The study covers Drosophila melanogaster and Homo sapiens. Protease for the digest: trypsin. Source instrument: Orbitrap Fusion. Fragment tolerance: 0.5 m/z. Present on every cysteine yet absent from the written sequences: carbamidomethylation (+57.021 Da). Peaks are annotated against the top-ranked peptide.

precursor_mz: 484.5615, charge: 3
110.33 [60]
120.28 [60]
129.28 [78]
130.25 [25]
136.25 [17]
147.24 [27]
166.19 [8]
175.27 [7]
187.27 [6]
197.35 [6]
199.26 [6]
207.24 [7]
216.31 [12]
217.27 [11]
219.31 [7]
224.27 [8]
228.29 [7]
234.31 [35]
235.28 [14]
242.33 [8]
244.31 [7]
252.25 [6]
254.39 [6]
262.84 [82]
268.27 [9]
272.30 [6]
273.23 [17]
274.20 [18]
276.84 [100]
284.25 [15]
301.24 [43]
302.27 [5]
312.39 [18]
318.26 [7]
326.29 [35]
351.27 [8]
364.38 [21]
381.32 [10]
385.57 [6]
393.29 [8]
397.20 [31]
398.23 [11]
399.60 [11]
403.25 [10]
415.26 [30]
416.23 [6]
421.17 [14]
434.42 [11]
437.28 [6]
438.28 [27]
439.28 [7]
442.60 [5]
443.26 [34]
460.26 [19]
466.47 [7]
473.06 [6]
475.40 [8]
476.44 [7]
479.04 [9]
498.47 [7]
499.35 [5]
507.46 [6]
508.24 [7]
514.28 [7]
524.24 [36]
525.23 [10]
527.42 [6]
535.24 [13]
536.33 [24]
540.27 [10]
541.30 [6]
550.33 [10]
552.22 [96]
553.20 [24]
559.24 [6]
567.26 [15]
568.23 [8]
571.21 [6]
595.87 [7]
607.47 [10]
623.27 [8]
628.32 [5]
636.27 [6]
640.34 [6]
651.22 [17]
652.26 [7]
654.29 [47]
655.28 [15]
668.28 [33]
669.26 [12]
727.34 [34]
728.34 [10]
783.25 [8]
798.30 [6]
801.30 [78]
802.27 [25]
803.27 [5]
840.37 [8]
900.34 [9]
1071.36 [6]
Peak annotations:
| m/z | ion |
|---|---|
| 147.24 | y1 +K |
| 234.31 | y2 +S |
| 381.32 | y3 +F |
| 438.28 | y4 +G |
| 567.26 | y5 +E |
| 654.29 | y6 +S |
| 801.30 | y7 +F |
| 900.34 | y8 +V |
| 301.24 | b2 +HY |
| 415.26 | b3 +N |
| 552.22 | b4 +H |
| 276.84 | b4(2+) |
| 651.22 | b5 +V |
| 326.29 | b5(2+) |
| 798.30 | b6 +F |
| 399.60 | b6(2+) |
| 443.26 | b7(2+) +S |
| 536.33 | b9(2+) +EG |
| 129.28 | y1-18 |
| 421.17 | y4-17 |
| 550.33 | y5-17 |
| 397.20 | b3-18 |
| 535.24 | b4-17 |
| 434.42 | b7-18(2+) |
| 273.23 | a2 |
| 110.33 | Imm-H |
| 120.28 | Imm-F |
| 136.25 | Imm-Y |
| 416.23 | b3 iso1 |
| 439.28 | y4 iso1 |
| 553.20 | b4 iso1 |
| 652.26 | b5 iso1 |
| 655.28 | y6 iso1 |
| 802.27 | y7 iso1 |
Matches:
1. HYNHVFSEGFSK | 99%
Chemical formula: C67H90N18O19
Error: -0.2 ppm
Matched intensity: 59%
Bonds covered: 10 of 11
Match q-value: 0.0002
Protein: Integrator complex subunit 9 (IntS9, Q95TS5)
Protein's organism: Drosophila melanogaster
Observed mass: 1450.663 Da